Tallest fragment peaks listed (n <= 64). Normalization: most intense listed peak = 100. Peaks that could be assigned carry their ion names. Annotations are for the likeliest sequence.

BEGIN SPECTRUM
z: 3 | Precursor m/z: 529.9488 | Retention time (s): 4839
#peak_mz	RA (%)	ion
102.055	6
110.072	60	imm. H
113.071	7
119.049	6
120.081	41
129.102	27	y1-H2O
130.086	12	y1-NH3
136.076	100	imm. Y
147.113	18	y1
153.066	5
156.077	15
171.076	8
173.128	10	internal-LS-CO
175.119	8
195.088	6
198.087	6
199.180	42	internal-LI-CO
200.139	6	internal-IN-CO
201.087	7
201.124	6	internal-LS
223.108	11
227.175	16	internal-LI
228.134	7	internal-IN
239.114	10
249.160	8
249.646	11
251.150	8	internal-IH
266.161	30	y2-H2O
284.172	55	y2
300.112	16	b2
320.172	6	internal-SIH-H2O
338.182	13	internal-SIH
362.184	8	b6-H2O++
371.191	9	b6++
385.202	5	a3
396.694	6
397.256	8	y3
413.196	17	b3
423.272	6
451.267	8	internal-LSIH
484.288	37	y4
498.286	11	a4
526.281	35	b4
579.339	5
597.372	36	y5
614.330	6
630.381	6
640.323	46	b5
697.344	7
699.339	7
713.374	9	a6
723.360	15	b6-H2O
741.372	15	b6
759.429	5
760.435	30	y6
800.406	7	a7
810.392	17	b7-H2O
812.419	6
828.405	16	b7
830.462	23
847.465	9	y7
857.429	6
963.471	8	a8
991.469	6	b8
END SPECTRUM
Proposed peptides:
- C[+39.9949]RLINTSYLSIHK (0.75)
Measured neutral mass: 1586.825 Da

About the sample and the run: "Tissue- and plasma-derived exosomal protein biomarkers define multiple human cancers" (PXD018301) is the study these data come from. The study covers Homo sapiens and Mus musculus. Proteins were cut into peptides with trypsin. Precursors were fragmented using HCD.